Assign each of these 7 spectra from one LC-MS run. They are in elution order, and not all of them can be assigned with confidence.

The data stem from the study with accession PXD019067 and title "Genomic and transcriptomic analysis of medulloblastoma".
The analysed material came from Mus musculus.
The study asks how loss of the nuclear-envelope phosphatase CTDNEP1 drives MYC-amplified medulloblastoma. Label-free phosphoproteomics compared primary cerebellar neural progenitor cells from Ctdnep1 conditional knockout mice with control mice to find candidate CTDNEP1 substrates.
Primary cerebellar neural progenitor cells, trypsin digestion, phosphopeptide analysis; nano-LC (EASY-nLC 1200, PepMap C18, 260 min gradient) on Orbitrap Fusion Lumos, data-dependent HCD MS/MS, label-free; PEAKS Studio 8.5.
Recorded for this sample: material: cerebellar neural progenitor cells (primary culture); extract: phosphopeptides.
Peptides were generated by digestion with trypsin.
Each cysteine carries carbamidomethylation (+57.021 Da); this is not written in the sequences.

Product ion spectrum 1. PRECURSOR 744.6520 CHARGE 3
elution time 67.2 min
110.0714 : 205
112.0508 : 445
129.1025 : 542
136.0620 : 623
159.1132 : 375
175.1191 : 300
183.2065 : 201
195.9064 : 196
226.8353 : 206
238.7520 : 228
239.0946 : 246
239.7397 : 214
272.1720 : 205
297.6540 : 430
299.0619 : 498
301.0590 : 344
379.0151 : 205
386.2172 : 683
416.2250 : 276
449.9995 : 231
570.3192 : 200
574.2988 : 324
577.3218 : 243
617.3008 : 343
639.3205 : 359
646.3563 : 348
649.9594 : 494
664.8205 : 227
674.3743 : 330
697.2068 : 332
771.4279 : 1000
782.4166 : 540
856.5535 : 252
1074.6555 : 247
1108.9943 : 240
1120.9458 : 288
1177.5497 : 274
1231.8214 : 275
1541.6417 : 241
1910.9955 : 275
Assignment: SVPTETSEGS[Phospho]PGAT[Phospho]PPPHAPR
Confidence: 0.40
Other possibilities: S[Phospho]VPTETSEGSPGAT[Phospho]PPPHAPR (confidence 0.10); SVPTETS[Phospho]EGSPGAT[Phospho]PPPHAPR (confidence 0.10); SVPTET[Phospho]SEGSPGAT[Phospho]PPPHAPR (confidence 0.05)
Observed mass: 2230.934 Da
Assigned peaks for the leading candidate:
immonium H 110.07
a2+ 159.11
y1+ 175.12
y2+ 272.17
y7++ 386.22
y5+ 577.32
y6+ 674.37
y7+ 771.43
y11+ 1177.55

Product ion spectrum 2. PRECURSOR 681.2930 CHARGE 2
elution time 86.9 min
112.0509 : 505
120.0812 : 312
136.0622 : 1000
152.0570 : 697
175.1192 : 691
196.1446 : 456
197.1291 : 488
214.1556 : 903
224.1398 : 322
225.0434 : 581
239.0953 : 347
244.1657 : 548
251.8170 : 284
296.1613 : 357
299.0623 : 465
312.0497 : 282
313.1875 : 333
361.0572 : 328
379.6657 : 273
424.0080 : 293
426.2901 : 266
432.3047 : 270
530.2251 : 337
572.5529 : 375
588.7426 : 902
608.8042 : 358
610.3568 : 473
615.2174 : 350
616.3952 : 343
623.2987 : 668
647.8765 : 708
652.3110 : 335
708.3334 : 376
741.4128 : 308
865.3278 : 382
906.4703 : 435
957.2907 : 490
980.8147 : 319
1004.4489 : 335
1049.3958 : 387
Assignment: QIAS[Phospho]SSPSLS[Phospho]PK
Confidence: 0.40
Other possibilities: QIASSS[Phospho]PSLS[Phospho]PK (confidence 0.35); QIASS[Phospho]SPSLS[Phospho]PK (confidence 0.10)
Observed mass: 1360.571 Da
Assigned peaks for the leading candidate:
a2+ 214.16
b2-H2O+ 224.14
y2+ 244.17
b3-NH3+ 296.16
b3+ 313.19
y6-H3PO4+ 610.36
y6+ 708.33
y9+ 1049.40

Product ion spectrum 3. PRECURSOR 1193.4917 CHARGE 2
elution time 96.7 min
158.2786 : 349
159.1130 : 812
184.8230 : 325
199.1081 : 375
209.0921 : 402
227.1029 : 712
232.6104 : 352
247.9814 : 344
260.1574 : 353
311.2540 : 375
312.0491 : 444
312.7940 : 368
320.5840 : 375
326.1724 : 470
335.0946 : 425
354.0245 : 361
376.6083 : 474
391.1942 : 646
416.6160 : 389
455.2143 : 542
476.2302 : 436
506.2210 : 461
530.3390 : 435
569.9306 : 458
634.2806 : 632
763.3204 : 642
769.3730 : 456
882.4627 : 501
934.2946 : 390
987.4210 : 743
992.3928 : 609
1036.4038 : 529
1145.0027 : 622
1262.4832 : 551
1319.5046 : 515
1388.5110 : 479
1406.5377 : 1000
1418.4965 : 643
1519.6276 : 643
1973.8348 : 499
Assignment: SVQPEVELSGGSGS[Phospho]GGDEGADESR
Confidence: 0.50
Other possibilities: SVQPEVELSGGS[Phospho]GSGGDEGADESR (confidence 0.40)
Observed mass: 2384.969 Da
Assigned peaks for the leading candidate:
a2+ 159.11
internal PE-CO 199.11
internal PE-H2O 209.09
internal PE 227.10
internal PEV 326.17
y3+ 391.19
internal PEVE 455.21
y4+ 506.22
y6+ 634.28
y7+ 763.32
b7+ 769.37
b8+ 882.46
y21-H3PO4++ 987.42
y10+ 992.39
y21++ 1036.40
y14-H3PO4+ 1262.48
y15-H3PO4+ 1319.50
y16-H3PO4+ 1406.54
y17-H3PO4+ 1519.63
y21-H3PO4+ 1973.83

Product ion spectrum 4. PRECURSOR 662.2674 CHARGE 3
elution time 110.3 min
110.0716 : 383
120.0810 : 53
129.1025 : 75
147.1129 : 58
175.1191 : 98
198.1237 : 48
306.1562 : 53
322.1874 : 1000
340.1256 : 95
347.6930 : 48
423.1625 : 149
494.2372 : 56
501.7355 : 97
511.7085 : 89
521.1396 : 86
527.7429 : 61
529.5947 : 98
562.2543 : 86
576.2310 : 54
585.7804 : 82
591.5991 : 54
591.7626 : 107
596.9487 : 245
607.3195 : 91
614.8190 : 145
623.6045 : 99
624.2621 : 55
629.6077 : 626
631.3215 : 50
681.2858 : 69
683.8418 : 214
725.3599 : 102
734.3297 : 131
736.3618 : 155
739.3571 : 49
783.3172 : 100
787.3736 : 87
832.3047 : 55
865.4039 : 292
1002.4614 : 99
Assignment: DSHT[Phospho]PVS[Phospho]VHEEIGDFR
Confidence: 0.95
Other possibilities: DS[Phospho]HTPVS[Phospho]VHEEIGDFR (confidence 0.05)
Calculated monoisotopic mass: 1983.7765 Da | Observed mass: 1983.780 Da
Assigned peaks for the leading candidate:
immonium H 110.07
immonium F 120.08
y1+ 175.12
y2+ 322.19
b3+ 340.13
b4-H3PO4+ 423.16
y4+ 494.24
y8++ 501.74
b9-H3PO4++ 511.71
b4+ 521.14
b10-H3PO4++ 576.23
y10-H3PO4++ 585.78
y5+ 607.32
p-H3PO4+++ 629.61
y12-H3PO4++ 683.84
y6+ 736.36
b14-H3PO4++ 783.32
b14++ 832.30
y7+ 865.40
y8+ 1002.46

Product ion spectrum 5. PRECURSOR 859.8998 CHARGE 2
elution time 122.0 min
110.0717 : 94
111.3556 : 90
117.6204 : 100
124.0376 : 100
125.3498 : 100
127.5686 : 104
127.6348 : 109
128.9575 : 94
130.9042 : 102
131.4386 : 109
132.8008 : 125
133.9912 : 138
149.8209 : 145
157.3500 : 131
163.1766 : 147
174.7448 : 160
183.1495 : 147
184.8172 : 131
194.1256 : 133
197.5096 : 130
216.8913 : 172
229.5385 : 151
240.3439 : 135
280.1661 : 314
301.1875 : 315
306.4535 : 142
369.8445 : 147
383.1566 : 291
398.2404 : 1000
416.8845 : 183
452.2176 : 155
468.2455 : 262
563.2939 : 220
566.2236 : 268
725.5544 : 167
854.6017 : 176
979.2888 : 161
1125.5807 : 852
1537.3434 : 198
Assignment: TDS[Phospho]PLPLEEASTPPGK
Confidence: 0.75
Other possibilities: T[Phospho]DSPLPLEEASTPPGK (confidence 0.15)
Observed mass: 1717.785 Da
Assigned peaks for the leading candidate:
y3+ 301.19
b4-H3PO4+ 383.16
y4+ 398.24
y11++ 563.29
y11+ 1125.58

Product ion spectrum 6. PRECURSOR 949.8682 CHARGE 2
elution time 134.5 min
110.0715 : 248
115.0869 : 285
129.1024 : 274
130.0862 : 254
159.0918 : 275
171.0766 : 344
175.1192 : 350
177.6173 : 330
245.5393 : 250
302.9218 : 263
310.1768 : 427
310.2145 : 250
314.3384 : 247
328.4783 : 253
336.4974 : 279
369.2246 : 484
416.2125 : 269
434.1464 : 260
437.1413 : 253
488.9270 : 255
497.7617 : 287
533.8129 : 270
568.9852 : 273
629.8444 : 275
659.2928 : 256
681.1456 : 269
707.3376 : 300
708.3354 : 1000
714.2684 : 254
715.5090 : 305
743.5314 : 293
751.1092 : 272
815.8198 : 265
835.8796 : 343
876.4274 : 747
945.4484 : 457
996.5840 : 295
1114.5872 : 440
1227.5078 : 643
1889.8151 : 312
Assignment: TT[Phospho]STSNPSS[Phospho]PAPDWYK
Confidence: 0.20
Other possibilities: TTS[Phospho]TSNPSS[Phospho]PAPDWYK (confidence 0.20); T[Phospho]TSTSNPSS[Phospho]PAPDWYK (confidence 0.15); TTSTS[Phospho]NPSS[Phospho]PAPDWYK (confidence 0.15)
Observed mass: 1897.722 Da
Assigned peaks for the leading candidate:
y1-H2O+ 129.10
y1-NH3+ 130.09
immonium W 159.09
y2+ 310.18
y5+ 708.34
y7+ 876.43
y8-H3PO4+ 945.45
y10+ 1227.51

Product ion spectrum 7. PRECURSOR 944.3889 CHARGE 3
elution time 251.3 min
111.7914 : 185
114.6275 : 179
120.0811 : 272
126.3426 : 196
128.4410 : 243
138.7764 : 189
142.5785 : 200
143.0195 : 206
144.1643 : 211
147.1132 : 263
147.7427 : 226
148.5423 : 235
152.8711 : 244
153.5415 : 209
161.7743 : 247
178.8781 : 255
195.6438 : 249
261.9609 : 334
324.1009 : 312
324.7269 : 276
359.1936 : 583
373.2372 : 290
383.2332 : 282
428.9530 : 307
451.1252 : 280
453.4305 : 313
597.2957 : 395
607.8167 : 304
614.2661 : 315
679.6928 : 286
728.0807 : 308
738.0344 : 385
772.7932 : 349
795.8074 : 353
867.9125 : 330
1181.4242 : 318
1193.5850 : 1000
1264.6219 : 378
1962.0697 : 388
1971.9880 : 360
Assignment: [Gln->pyro-Glu]-QITQEDDDS[Phospho]DEEVAPENFFSLPDK
Confidence: 0.40
Other possibilities: [Gln->pyro-Glu]-QIT[Phospho]QEDDDSDEEVAPENFFSLPDK (confidence 0.15)
Observed mass: 2830.145 Da
Assigned peaks for the leading candidate:
immonium F 120.08
y1+ 147.11
y3+ 359.19
y10++ 597.30
y10+ 1193.59
y11+ 1264.62